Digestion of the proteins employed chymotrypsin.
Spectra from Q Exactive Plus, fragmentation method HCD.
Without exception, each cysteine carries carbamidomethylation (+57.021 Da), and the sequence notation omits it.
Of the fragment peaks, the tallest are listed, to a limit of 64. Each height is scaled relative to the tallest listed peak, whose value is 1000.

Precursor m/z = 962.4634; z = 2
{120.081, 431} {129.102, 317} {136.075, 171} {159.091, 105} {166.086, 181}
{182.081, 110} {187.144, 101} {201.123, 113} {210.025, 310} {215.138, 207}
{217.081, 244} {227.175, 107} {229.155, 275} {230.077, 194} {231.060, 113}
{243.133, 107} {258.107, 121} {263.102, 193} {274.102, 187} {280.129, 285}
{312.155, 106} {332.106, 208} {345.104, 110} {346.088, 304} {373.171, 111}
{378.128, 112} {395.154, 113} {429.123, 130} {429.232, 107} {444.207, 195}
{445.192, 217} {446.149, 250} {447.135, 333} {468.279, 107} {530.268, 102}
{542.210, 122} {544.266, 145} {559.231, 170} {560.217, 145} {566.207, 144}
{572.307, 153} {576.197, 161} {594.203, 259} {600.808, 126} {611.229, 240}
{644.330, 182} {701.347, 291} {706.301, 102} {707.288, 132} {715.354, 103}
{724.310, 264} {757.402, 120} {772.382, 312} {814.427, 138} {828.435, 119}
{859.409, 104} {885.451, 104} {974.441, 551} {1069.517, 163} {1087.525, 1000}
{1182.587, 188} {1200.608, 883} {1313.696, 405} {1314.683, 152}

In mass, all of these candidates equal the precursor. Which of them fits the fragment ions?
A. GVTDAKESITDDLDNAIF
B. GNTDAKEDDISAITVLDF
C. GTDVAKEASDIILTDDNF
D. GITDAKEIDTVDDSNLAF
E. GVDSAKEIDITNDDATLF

C, i.e. GTDVAKEASDIILTDDNF.

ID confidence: 99%
Fragment annotation:
mz,ion
120.081,Imm-F
166.086,y1
187.144,int. LT-CO
215.138,int. LT
217.081,int. TD
227.175,int. II
230.077,int. DN
231.060,int. DD
263.102,y2-NH3
274.102,b3
280.129,y2
332.106,int. TDD
345.104,int. DDN
373.171,b4
378.128,y3-NH3
395.154,y3
429.232,int. SDII
444.207,b5
445.192,int. LTDD
446.149,int. TDDN
544.266,b11++
572.307,b6
594.203,y5-NH3
600.808,b12++
611.229,y5
701.347,b7
706.301,y6-H2O
707.288,y6-NH3
724.310,y6
772.382,b8
859.409,b9
974.441,b10
1069.517,b11-H2O
1087.525,b11
1182.587,b12-H2O
1200.608,b12
1313.696,b13